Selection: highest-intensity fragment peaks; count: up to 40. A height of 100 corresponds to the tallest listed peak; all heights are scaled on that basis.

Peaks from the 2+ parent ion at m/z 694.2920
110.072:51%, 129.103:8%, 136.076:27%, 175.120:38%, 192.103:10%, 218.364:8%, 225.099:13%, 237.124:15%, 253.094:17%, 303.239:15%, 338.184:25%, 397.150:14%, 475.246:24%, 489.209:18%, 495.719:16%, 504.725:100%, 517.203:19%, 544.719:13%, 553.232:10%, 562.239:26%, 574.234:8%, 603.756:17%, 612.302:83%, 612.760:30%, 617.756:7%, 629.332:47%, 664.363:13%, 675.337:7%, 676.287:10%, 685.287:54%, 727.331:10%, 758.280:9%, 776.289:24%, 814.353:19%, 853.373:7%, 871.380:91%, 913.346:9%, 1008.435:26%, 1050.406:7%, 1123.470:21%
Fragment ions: 175.120 y1 +R, 338.184 y2 +Y, 475.246 y3 +H, 612.302 y4 +H, 727.331 y5 +D, 814.353 y6 +S, 871.380 y7 +G, 1008.435 y8 +H, 504.725 y8++, 1123.470 y9 +D, 562.239 y9++, 612.760 y10++ +T, 517.203 b4, 574.234 b5 +G, 776.289 b7 +SD, 913.346 b8 +H, 1050.406 b9 +H, 853.373 y7-H2O, 495.719 y8-H2O++, 553.232 y9-H2O++, 603.756 y10-H2O++, 758.280 b7-H2O, 237.124 a2, 489.209 a4, 685.287 p-H2O++, 225.099 int DH-CO, 253.094 int DH, 397.150 int DHGS, 110.072 imm. H, 136.076 imm. Y
Likeliest peptide: YTDHGSDHHYR (99%)
PTMs: none | Elemental formula: C59H78N20O20 | Explained intensity: 86% | Bonds covered: 10 of 10 | Source protein: RNA-binding protein 7 (RBM7, Q9Y580) | Organism: Homo sapiens | Neutral mass: 1386.569 Da | Order taken from the database: none

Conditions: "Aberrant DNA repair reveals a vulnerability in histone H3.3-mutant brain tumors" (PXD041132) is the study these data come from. Origin (species): Homo sapiens. Sample details: strain: U2OS; material: cells (histone gel bands from total extract). The digesting enzyme was trypsin. Spectra were recorded on Q Exactive HF using HCD fragmentation.